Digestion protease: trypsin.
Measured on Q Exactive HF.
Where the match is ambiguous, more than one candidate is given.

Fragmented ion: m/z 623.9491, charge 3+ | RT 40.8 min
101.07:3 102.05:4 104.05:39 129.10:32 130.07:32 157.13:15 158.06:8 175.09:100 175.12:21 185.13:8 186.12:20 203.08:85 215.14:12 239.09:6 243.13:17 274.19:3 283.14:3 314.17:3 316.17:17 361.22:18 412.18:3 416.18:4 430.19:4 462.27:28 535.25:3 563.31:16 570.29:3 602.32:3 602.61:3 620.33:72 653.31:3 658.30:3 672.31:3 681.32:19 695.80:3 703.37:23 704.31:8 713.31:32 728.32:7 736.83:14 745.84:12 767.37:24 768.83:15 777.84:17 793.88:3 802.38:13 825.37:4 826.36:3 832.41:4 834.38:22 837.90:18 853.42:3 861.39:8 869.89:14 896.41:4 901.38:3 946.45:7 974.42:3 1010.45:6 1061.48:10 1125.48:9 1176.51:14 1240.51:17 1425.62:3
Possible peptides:
#1 MALEGKDDNEM[Oxidation]GTTSVR [secure, 99%]
Monoisotopic mass: 1868.8244 Da; Matched intensity: 86%; Backbone bonds with an ion: 15 of 16; Measured neutral mass: 1868.825 Da
Fragment annotation:
101.07 3 ?
102.05 4 E immonium
104.05 39 M immonium
129.10 32 ?
130.07 32 ?
157.13 15 int AL-CO
158.06 8 ?
175.09 100 a2
175.12 21 y1
185.13 8 int AL
186.12 20 int GK
203.08 85 b2
215.14 12 int LE-CO
239.09 6 ?
243.13 17 int LE
274.19 3 y2
283.14 3 ?
314.17 3 int ALE
316.17 17 b3
361.22 18 y3
412.18 3 ?
416.18 4 int GKDD
430.19 4 int EGKD
462.27 28 y4
535.25 3 ?
563.31 16 y5
570.29 3 ?
602.32 3 y6-H2O
602.61 3 p-CH4SO+++
620.33 72 y6
653.31 3 ?
658.30 3 ?
672.31 3 ?
681.32 19 y13-CH4SO++
695.80 3 ?
703.37 23 y7-CH4SO
704.31 8 y13-H2O++
713.31 32 y13++
728.32 7 b7-NH3
736.83 14 ?
745.84 12 y14-CH4SO++
767.37 24 y7
768.83 15 y14-H2O++
777.84 17 y14++
793.88 3 ?
802.38 13 y15-CH4SO++
825.37 4 y15-H2O++
826.36 3 ?
832.41 4 y8-CH4SO
834.38 22 y15++
837.90 18 y16-CH4SO++
853.42 3 ?
861.39 8 y16-NH3++
869.89 14 y16++
896.41 4 y8
901.38 3 ?
946.45 7 y9-CH4SO
974.42 3 b9
1010.45 6 y9
1061.48 10 y10-CH4SO
1125.48 9 y10
1176.51 14 y11-CH4SO
1240.51 17 y11
1425.62 3 y13